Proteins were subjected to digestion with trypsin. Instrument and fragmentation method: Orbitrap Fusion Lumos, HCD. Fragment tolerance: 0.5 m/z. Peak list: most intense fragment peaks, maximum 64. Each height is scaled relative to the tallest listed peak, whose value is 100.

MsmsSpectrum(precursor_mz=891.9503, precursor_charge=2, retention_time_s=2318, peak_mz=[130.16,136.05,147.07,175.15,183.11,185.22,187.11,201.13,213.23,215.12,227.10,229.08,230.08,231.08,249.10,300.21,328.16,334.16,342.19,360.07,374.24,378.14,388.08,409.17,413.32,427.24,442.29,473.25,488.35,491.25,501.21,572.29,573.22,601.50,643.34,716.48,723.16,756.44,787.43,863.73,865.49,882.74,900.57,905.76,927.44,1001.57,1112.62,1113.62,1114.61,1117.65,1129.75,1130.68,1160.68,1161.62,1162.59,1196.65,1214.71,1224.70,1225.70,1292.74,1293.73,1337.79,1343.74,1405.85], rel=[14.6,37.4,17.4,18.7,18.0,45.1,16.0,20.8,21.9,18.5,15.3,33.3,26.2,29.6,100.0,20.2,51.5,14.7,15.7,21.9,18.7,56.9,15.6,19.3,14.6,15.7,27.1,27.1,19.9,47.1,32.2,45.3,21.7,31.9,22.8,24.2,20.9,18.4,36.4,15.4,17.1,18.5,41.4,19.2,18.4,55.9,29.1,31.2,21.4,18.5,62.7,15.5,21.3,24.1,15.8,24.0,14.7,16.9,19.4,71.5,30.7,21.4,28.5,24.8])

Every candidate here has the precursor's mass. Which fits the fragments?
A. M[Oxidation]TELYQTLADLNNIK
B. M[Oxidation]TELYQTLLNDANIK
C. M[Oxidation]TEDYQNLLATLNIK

A fits best. b and y ions that find a matching peak: 15 for A, 12 for B and 5 for C.

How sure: 0.99
Matched peaks:
147.07  y1
374.24  y3
488.35  y4
601.50  y5
716.48  y6
787.43  y7
900.57  y8
1001.57  y9
501.21  y9++
1129.75  y10
1292.74  y11
1405.85  y12
249.10  b2
378.14  b3
491.25  b4
130.16  y1-NH3
1112.62  y10-NH3
231.08  b2-H2O
473.25  b4-H2O
865.49  b7-H2O
136.05  Y immonium
1130.68  y10 isotope
1293.73  y11 isotope